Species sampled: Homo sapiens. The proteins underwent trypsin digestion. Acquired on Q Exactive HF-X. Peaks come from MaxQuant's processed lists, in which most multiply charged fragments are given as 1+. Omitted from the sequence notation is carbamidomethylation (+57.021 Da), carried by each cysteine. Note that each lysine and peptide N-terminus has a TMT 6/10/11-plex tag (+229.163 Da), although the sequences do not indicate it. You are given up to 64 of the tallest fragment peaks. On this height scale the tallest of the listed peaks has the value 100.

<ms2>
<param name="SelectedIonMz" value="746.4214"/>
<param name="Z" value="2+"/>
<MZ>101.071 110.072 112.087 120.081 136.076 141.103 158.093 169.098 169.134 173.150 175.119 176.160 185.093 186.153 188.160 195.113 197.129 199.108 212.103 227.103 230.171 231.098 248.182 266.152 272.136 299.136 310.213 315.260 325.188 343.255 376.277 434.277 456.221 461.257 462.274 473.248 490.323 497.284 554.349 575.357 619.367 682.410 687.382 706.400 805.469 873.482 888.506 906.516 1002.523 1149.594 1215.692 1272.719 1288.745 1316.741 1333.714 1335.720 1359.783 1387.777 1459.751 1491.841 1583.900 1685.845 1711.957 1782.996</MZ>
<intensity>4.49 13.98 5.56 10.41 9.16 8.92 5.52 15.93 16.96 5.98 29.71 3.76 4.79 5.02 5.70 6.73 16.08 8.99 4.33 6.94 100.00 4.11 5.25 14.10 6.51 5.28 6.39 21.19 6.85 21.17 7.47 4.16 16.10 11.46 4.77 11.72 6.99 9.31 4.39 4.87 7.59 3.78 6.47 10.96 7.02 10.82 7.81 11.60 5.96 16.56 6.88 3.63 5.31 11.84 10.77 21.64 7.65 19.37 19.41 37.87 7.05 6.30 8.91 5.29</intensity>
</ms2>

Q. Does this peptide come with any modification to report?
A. No modifications to list.

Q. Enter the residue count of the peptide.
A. A total of 11 residues.

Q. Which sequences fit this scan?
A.
- IFESVTLPSNR (99%)

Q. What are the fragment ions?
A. 112.087 immonium R-17, 120.081 immonium F, 158.093 y1-17, 175.119 y1, 230.171 whole tag, 272.136 y2-17, 299.136 internal PSN, 315.260 a1, 343.255 b1, 456.221 y4-17, 473.248 y4, 490.323 b2, 619.367 b3, 687.382 y6, 706.400 b4, 805.469 b5, 873.482 y8, 888.506 b6-18, 906.516 b6, 1002.523 y9, 1149.594 y10, 1491.841 parent

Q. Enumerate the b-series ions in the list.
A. b1, b2, b3, b4, b5 and b6.